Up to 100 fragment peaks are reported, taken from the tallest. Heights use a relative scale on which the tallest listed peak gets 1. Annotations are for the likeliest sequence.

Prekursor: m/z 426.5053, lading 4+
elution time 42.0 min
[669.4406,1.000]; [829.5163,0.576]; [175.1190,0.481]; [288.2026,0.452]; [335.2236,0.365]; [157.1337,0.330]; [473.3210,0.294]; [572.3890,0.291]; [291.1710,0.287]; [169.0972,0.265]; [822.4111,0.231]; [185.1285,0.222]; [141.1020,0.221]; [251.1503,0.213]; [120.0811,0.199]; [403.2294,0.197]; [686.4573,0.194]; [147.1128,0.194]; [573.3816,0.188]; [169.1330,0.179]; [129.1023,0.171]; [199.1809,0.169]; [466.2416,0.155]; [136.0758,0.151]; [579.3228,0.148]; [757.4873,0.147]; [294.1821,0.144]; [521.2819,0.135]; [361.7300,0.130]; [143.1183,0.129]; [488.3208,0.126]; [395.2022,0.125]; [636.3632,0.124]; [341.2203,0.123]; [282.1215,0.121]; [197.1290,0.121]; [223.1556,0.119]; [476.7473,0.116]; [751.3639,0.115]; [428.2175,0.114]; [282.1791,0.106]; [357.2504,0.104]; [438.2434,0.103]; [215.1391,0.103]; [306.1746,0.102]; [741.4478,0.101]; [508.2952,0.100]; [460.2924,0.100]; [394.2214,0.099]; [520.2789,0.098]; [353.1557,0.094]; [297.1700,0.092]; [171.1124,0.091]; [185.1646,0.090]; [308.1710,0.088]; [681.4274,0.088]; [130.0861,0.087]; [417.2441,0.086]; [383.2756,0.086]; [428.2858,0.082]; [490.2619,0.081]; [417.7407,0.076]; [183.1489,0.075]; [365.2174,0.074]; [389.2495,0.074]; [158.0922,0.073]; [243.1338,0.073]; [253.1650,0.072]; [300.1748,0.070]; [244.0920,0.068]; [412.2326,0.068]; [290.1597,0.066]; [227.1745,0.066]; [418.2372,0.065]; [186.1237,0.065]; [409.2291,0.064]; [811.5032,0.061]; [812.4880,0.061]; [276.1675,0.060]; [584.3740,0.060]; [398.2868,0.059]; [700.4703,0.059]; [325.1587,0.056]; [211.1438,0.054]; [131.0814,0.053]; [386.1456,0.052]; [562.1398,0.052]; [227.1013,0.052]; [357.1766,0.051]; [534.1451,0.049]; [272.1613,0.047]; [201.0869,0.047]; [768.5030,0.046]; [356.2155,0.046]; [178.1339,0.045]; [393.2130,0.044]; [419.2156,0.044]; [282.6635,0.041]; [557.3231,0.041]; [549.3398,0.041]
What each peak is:
669.4406  y(5)
175.1190  y(1)
288.2026  y(2)
335.2236  y(5)^2
157.1337  a(2)
473.3210  y(3)
572.3890  y(4)
185.1285  b(2)
466.2416  b(5)
579.3228  b(6)
395.2022  SGHL internal
282.1215  SGH internal
438.2434  a(5)
353.1557  ASGH internal
308.1710  GHL internal
158.0922  y(1)-NH3
244.0920  GAD internal
357.1766  LGAD internal
272.1613  b(3)
768.5030  y(6)
Best candidate: IASGHLLGADVPVK(cam)LR, 90%
PTMs: carbamidomethylation on K14
Elemental formula: C76H131N23O21
Share of listed intensity explained: 34%
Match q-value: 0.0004
From protein: Malate dehydrogenase (mdh, A0ABY6IAB7)
Taxon: Streptomyces peucetius
Measured neutral mass: 1701.992 Da
Order taken from the database: I1-A2, G4-H5, L7-D10

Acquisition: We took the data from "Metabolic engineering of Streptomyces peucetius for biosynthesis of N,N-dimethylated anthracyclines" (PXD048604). Species of origin: Streptomyces peucetius subsp. caesius. Protease: trypsin. Instrument: Q Exactive HF, HCD.